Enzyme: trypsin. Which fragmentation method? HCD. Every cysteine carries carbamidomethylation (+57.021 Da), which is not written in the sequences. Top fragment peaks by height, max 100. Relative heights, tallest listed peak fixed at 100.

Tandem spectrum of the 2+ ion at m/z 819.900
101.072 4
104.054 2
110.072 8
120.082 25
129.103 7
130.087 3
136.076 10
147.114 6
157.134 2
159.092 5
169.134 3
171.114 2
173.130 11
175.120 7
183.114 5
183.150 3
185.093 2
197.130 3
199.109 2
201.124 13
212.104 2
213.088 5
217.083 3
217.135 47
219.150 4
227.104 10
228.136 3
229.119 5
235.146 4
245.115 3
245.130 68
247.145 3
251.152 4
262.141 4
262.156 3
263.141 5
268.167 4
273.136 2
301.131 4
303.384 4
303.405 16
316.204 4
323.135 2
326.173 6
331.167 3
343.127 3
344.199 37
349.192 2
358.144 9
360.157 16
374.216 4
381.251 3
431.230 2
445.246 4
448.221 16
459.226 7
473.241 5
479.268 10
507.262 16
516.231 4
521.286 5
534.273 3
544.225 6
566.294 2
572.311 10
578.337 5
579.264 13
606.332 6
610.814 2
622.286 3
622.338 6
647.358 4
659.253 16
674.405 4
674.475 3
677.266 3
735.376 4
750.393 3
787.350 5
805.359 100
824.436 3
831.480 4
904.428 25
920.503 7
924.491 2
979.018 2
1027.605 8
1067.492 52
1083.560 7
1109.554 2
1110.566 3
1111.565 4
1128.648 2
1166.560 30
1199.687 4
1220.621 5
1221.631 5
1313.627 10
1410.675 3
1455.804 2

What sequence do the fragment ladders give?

From precursor m/z 819.900 and charge 2+, the neutral mass comes to 1637.785 Da.

y series, read from the C-terminus, beginning at water plus a proton (19.018):
y1 147.114: +128.096 = K
y2 262.141: +115.027 = D
y3 448.221: +186.080 = W
y4 579.264: +131.043 = M
y6 805.359: +226.095 = tentatively E + P, order unknown
y7 904.428: +99.069 = V
y8 1067.492: +163.064 = Y
y9 1166.560: +99.068 = V
y10 1313.627: +147.067 = F
y11 1410.675: +97.048 = P
Remaining mass between the last y ion and MH+: 228.12 = tentatively D + L/I, or E + V, order unknown

b series, N-terminal residue first, counted from a proton (1.007):
b2 229.119: +228.112 = tentatively D + L/I, or E + V, or M + P, order unknown
b3 326.173: +97.054 = P
b4 473.241: +147.068 = F
b5 572.311: +99.070 = V
b6 735.376: +163.065 = Y

Together the steps give (228.112 Da)PFVYV(226.095 Da)MWDK, with each open stretch written as its mass.

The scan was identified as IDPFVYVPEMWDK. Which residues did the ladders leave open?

228.112 = ID (calculated 228.111)
226.095 = PE (calculated 226.095)
Peptide mass: 1637.780 Da (calculated).

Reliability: 99%
What each peak is:
y1 147.11
y2 262.14
y3 448.22
y4 579.26
y6 805.36
y7 904.43
y8 1067.49
y9 1166.56
y10 1313.63
y11 1410.68
b2 229.12
b3 326.17
b4 473.24
b5 572.31
b6 735.38
y1-H2O 129.10
y1-NH3 130.09
y2-NH3 245.12
y6-H2O 787.35
a2 201.12
a4 445.25
internal VP-CO 169.13
internal DP-CO 185.09
internal VP 197.13
internal PE-CO 199.11
internal DP 213.09
internal PF-CO 217.14
internal FV-CO 219.15
internal PE 227.10
internal VY-CO 235.15
internal PF 245.13
internal FV 247.15
internal VY 263.14
internal PFV 344.20
internal PEM 358.14
internal DPF 360.16
internal DPFV 459.23
internal PFVY 507.26
internal PEMW 544.23
internal PFVYV 606.33
internal PEMWD 659.25
imm(M) 104.05
imm(F) 120.08
imm(Y) 136.08
imm(W) 159.09